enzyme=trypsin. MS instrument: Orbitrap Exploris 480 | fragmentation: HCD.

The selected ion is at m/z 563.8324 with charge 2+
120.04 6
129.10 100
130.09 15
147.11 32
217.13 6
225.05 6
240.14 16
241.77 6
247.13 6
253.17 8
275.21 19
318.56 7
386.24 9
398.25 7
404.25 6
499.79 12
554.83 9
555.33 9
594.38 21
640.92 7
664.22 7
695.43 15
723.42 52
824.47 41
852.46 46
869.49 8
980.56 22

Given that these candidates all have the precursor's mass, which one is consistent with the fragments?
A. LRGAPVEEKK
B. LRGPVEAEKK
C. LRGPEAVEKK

Pick A, LRGAPVEEKK.

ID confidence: secure
Ions assigned: y1-H2O 129.10 | b7 723.42 | b8 852.46 | a8 824.47 | y1 147.11 | b9 980.56 | b6 594.38 | y2 275.21 | a7 695.43 | y1-NH3 130.09 | prec-NH3(2+) 555.33 | prec-H2O(2+) 554.83 | y3-H2O 386.24 | b2-NH3 253.17 | b4 398.25 | y3 404.25